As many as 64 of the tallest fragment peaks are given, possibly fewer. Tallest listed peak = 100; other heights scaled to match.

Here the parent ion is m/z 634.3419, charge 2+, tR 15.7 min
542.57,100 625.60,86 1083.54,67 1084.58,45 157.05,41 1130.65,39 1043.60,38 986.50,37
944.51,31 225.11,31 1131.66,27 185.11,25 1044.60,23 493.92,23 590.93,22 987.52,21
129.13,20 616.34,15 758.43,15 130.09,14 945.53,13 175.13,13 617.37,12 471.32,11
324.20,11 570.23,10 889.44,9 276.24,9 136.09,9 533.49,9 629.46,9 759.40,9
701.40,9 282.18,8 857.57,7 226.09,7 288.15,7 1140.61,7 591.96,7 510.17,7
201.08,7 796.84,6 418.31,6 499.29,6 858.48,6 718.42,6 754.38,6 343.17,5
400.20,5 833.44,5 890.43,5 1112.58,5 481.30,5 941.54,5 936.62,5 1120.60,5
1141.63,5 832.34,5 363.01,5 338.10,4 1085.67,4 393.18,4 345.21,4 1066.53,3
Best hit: HSVSVEVQVQR 0.99
Calculated mass: 1266.6680 Da
Mass error: +0.9 ppm
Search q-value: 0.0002
From protein: Partitioning defective 3 homolog (Pard3, Q99NH2)
Protein positions: 1189-1199
Residues the ladder does not order: V7-Q10
Marked peaks: 157.05 = y(1)-H2O; 175.13 = y(1); 225.11 = b(2); 324.20 = b(3); 393.18 = b(4)-H2O; 510.17 = b(5); 625.60 = precursor-H2O^2; 629.46 = y(5); 758.43 = y(6); 759.40 = y(6) 13C; 857.57 = y(7); 944.51 = y(8); 945.53 = y(8) 13C; 1043.60 = y(9); 1044.60 = y(9) 13C; 1112.58 = y(10)-H2O; 1130.65 = y(10); 1131.66 = y(10) 13C

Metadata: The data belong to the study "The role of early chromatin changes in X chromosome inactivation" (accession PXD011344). The sample derives from Mus musculus. The sample: strain: TX1072 female embryonic stem cell line or derived clone; material: embryonic stem cell nuclear extract; extract: anti-FLAG immunoprecipitation, on-bead digest. The digest was prepared with trypsin. The spectra come from Orbitrap Fusion, and fragmentation was by HCD. Low-resolution MS/MS; allow 0.5 m/z on fragment masses.